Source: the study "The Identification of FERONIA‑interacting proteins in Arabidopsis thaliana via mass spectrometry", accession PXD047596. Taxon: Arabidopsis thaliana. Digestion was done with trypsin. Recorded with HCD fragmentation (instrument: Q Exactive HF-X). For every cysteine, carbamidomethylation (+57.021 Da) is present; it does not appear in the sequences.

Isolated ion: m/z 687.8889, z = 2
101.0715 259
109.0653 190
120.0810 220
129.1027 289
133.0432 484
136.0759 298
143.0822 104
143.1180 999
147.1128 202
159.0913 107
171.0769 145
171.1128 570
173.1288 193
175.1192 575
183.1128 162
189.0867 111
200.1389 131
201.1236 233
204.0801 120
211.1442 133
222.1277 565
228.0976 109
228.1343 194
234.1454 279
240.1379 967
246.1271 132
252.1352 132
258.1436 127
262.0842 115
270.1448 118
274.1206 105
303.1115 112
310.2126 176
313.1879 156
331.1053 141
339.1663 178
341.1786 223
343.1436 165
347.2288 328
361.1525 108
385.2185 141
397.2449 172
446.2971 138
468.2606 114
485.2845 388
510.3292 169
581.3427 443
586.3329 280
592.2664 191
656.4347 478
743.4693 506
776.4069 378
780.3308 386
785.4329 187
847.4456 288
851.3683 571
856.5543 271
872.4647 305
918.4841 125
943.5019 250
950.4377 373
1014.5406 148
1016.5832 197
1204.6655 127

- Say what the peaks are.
  y1-H2O = 129.10, imm(C(cam)) = 133.04, a2 = 143.12, y1 = 147.11, b2 = 171.11, y2 = 234.15, b3-H2O = 240.14, b3 = 258.14, internal PLV = 310.21, b4-H2O = 341.18, internal CLS-H2O = 343.14, y3 = 347.23, internal CLS = 361.15, internal SPLV = 397.24, y4 = 446.30, internal PLVLS = 510.33, y6 = 656.43, y7 = 743.47, y8 = 856.55, y9 = 1016.58, y11 = 1204.67

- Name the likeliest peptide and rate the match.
  #1 AVSTCLSPLVLSK: 99%

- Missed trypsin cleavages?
  Missed sites: 0.